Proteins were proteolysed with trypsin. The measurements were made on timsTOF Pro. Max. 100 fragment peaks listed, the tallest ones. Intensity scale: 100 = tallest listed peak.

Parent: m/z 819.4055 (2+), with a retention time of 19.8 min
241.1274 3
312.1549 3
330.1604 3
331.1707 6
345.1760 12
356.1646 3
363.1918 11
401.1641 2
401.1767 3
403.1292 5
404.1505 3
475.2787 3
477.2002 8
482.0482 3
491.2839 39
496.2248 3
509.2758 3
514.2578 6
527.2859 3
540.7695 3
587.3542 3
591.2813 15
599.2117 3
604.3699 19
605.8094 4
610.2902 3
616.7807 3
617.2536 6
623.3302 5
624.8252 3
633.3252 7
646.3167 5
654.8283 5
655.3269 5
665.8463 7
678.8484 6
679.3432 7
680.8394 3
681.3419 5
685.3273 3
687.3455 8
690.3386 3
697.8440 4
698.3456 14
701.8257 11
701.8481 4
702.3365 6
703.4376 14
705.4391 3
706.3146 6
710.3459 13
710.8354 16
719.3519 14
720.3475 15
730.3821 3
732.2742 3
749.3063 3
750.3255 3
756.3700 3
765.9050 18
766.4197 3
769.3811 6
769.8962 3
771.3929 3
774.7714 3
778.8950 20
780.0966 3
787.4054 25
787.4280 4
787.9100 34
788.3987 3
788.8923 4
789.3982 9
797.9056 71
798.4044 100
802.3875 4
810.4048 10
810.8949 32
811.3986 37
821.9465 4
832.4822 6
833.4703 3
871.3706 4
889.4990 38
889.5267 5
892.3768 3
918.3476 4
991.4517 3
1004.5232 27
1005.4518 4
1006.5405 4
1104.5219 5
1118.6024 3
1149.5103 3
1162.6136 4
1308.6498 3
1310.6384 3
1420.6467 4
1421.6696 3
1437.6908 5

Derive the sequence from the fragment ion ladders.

From precursor m/z 819.4055 and charge 2+, the neutral mass comes to 1636.796 Da.

The y-ion series, read from the C-terminus, with a start of 19.018 (water plus a proton):
y ion 363.1918: +344.1740 = a gap, not read here
y ion 491.2839: +128.0921 = K
y ion 604.3699: +113.0860 = L/I
y ion 703.4376: +99.0677 = V
y ion 832.4822: +129.0446 = E
y ion 889.4990: +57.0168 = G
y ion 1004.5232: +115.0242 = D
y ion 1308.6498: +304.1266 = a gap, not read here
y ion 1437.6908: +129.0410 = E
Beyond the last y ion, up to the whole peptide (MH+): 200.11 = a gap (could be L/I + S, or T + V, in either order)

b series | from N-terminus | start H+ (1.007):
b ion 330.1604: +329.1531 = a gap, not read here
b ion 477.2002: +147.0398 = M(+15.99)
b ion 749.3063: +272.1061 = a gap, not read here

Across the two ladders, b 477.2002 to the complement of y 1004.5232: 157.09 = R(+0.98)

That gives <gap 200.11>EM[+15.9949]R[+0.9840]DGEVLK<gap 344.1740>; these steps do not settle the rest. L stands for leucine or isoleucine, which have the same mass.

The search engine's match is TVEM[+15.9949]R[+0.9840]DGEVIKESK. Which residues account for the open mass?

200.11 Da is TV, whose residues add up to 200.116.
344.1740 Da is ESK, whose residues add up to 344.170.
The whole peptide comes to 1636.798 Da, against 1636.796 measured.

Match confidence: 0.90
Fragment assignments: y3 at 363.1918; y4 at 491.2839; y5 at 604.3699; y6 at 703.4376; y7 at 832.4822; y8 at 889.4990; y9 at 1004.5232; y11 at 1308.6498; y11^2 at 654.8283; y12 at 1437.6908; y12^2 at 719.3519; b3 at 330.1604; b4 at 477.2002; b6 at 749.3063; y3-H2O at 345.1760; y11-NH3^2 at 646.3167; y12-NH3 at 1420.6467; y12-H2O^2 at 710.3459; y12-NH3^2 at 710.8354; b3-H2O at 312.1549; b5-NH3 at 617.2536; b6-NH3 at 732.2742; b8-NH3 at 918.3476; parent-CH4SO^2 at 787.4054; parent-H2O^2 at 810.4048; parent-NH3^2 at 810.8949; y11^2 M+1 at 655.3269; parent-CH4SO^2 M+1 at 787.9100; parent-NH3^2 M+1 at 811.3986